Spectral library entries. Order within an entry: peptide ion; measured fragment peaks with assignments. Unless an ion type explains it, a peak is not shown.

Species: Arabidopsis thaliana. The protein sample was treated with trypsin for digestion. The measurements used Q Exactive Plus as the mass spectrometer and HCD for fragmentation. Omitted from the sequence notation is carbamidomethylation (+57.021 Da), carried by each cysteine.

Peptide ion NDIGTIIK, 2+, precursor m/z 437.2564
m/z=129.103, I=89 (y1-H2O)
m/z=130.087, I=61 (y1-NH3)
m/z=147.113, I=90 (y1)
m/z=202.082, I=52 (a2)
m/z=212.067, I=13 (b2-H2O)
m/z=213.051, I=16 (b2-NH3)
m/z=230.077, I=76 (b2)
m/z=242.187, I=13 (y2-H2O)
m/z=254.150, I=94 (int. IGT-H2O)
m/z=260.197, I=84 (y2)
m/z=272.160, I=56 (int. IGT)
m/z=343.161, I=14 (b3)
m/z=373.281, I=17 (y3)
m/z=385.246, I=19 (int. IGTI)
m/z=474.330, I=14 (y4)
m/z=513.340, I=15 (y5-H2O)
m/z=531.353, I=100 (y5)
Posterior probability: 99%

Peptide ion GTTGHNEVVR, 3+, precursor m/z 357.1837
m/z=102.055, I=12 (imm(E))
m/z=110.072, I=100 (imm(H))
m/z=131.081, I=18 (a2)
m/z=141.065, I=7 (b2-H2O)
m/z=158.092, I=5 (y1-NH3)
m/z=159.076, I=14 (b2)
m/z=175.119, I=44 (y1)
m/z=257.161, I=5 (y2-NH3)
m/z=274.187, I=17 (y2)
m/z=368.692, I=5 (y6-NH3++)
m/z=373.257, I=13 (y3)
m/z=377.203, I=14 (y6++)
m/z=405.715, I=7 (y7++)
m/z=502.298, I=12 (y4)
m/z=599.314, I=7 (y5-NH3)
m/z=616.338, I=31 (y5)
Posterior probability: 99%